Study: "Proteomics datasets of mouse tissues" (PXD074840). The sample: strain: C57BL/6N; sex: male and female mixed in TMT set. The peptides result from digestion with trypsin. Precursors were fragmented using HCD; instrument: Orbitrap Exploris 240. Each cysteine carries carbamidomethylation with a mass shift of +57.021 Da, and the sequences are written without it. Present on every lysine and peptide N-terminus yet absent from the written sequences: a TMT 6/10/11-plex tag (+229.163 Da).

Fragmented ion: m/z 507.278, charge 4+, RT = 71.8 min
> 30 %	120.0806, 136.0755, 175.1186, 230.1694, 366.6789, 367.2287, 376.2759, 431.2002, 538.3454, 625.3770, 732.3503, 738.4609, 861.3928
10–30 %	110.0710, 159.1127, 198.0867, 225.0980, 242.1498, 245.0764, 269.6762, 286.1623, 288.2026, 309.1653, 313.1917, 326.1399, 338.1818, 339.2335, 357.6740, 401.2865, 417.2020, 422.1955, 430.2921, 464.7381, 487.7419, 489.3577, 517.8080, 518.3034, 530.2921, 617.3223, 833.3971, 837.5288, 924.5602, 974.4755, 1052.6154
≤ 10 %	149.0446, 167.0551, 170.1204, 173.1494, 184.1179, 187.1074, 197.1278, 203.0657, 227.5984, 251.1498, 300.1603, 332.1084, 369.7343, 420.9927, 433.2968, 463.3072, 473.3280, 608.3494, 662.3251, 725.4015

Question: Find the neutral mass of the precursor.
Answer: 2025.083 Da, i.e. (m/z − 1.00728) × 4.

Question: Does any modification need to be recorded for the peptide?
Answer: No reportable modification.

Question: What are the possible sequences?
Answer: HYSDELQSVISHLLR (firm, 99%)

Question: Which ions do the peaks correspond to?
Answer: 136.0755 = imm. Y, 625.3770 = y5, 367.2287 = b1, 738.4609 = y6, 861.3928 = b5, 431.2002 = b5^2+, 366.6789 = b4^2+, 732.3503 = b4, 230.1694 = cleaved tag, 538.3454 = y4, 175.1186 = y1, 110.0710 = imm. H, 924.5602 = y8, 401.2865 = y3, 517.8080 = y9-H2O^2+, 269.6762 = y4^2+, 159.1127 = int SV-CO, 357.6740 = b4-H2O^2+, 338.1818 = int ISH, 974.4755 = b6, 309.1653 = b3^2+, 487.7419 = b6^2+, 225.0980 = int SH, 837.5288 = y7, 530.2921 = b2, 245.0764 = int DE, 313.1917 = y5^2+, 617.3223 = b3, 339.2335 = a1, 288.2026 = y2, 518.3034 = y9-NH3^2+, 833.3971 = a5, 422.1955 = b5-H2O^2+, 242.1498 = int LQ, 1052.6154 = y9, 187.1074 = int SV, 251.1498 = int HL, 369.7343 = y6^2+, 608.3494 = y5-NH3, 332.1084 = int SDE, 184.1179 = b1^2+, 203.0657 = int SD, 300.1603 = b3-H2O^2+